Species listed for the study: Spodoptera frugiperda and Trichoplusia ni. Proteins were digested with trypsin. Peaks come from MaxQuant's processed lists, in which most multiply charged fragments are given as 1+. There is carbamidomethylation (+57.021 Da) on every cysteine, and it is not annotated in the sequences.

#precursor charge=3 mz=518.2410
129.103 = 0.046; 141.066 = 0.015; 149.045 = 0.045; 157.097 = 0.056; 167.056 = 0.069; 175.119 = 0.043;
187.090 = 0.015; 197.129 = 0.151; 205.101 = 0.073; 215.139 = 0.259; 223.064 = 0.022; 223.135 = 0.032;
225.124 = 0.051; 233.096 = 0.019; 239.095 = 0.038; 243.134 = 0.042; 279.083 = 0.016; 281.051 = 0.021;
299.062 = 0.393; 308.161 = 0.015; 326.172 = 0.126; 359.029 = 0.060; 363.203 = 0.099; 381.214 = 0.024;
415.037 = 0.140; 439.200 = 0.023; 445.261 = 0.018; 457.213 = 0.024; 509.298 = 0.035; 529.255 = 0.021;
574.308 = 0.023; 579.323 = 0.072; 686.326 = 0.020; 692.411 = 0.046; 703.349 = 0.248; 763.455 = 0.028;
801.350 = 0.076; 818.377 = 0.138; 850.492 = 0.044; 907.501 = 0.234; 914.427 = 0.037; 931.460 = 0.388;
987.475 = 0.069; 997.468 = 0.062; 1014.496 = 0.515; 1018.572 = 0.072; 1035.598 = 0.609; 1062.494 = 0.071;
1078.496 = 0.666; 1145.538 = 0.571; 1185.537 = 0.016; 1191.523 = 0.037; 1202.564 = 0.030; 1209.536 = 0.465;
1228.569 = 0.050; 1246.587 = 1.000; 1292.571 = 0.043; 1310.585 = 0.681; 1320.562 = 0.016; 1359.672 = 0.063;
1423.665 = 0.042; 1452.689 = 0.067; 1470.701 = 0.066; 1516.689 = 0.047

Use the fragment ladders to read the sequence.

Charge 3+ and m/z 518.2410 put the neutral mass of the precursor at 1551.701 Da.

For the y series, read from the C-terminus and start from water plus a proton (19.018):
y1 175.119: +156.101 = R
y3 445.261: +270.142 = a gap that could be N + R
y4 574.308: +129.047 = E
y5 703.349: +129.041 = E
y6 818.377: +115.028 = D
y7 931.460: +113.083 = L/I
y8 1078.496: +147.036 = M(+15.99)
y9 1209.536: +131.040 = M
y10 1310.585: +101.049 = T
y11 1423.665: +113.080 = L/I
The last y ion falls 129.04 short of MH+, which corresponds to E

That gives ELTMM[+15.9949]LDEE<270.142>R; these steps do not settle the rest. Mass does not tell L from I, so L stands for either.

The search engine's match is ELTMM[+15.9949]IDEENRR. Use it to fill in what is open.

270.142 Da is NR, whose residues add up to 270.144.
The whole peptide comes to 1551.702 Da, against 1551.701 measured.

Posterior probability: 0.98
Fragment ions:
- y1, 175.119
- internal TM-CO, 205.101
- a2, 215.139
- y3++, 223.135
- b2-H2O, 225.124
- internal TM, 233.096
- b2, 243.134
- internal MM[+15.9949], 279.083
- b3-H2O, 326.172
- y3, 445.261
- b4-H2O, 457.213
- y4, 574.308
- y5-NH3, 686.326
- y5, 703.349
- y6-NH3, 801.350
- y6, 818.377
- y7-NH3, 914.427
- y7, 931.460
- y8-CH4SO, 1014.496
- y8, 1078.496
- y9-CH4SO, 1145.538
- y9-H2O, 1191.523
- y9, 1209.536
- y10-CH4SO, 1246.587
- y10-H2O, 1292.571
- y10, 1310.585
- y11-CH4SO, 1359.672
- y11, 1423.665